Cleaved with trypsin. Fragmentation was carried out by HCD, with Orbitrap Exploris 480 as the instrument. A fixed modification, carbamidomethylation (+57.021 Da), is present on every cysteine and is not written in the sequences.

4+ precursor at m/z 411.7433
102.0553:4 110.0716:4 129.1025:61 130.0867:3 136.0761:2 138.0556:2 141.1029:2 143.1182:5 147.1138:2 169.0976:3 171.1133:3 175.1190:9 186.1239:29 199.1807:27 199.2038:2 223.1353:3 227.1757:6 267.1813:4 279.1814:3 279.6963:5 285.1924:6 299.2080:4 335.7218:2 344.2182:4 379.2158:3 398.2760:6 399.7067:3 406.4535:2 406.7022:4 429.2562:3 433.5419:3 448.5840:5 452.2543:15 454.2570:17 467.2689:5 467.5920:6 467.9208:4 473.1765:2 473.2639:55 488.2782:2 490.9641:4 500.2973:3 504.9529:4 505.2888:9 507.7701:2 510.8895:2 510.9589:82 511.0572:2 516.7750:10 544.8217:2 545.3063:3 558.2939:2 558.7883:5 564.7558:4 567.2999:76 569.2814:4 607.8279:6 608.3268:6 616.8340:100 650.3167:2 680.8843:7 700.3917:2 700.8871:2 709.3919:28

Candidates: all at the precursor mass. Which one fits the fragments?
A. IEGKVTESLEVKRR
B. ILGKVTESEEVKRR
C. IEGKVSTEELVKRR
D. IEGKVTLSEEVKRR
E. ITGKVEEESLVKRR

Candidate B: ILGKVTESEEVKRR.

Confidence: 99%
Ion assignments: y1 175.1190; y4++ 279.6963; y5++ 344.2182; y7++ 452.2543; y8++ 516.7750; y9++ 567.2999; y10++ 616.8340; y11++ 680.8843; y11+++ 454.2570; y12++ 709.3919; y12+++ 473.2639; y13+++ 510.9589; b2 227.1757; y8-H2O++ 507.7701; y9-H2O++ 558.2939; y9-NH3++ 558.7883; y10-H2O++ 607.8279; y10-NH3++ 608.3268; y12-H2O++ 700.3917; a2 199.1807; int LG-CO 143.1182; int LG 171.1133; int GK 186.1239; int GKV 285.1924; int LGK 299.2080; int LGKV 398.2760; imm E 102.0553; y12-H2O++ 13C 700.8871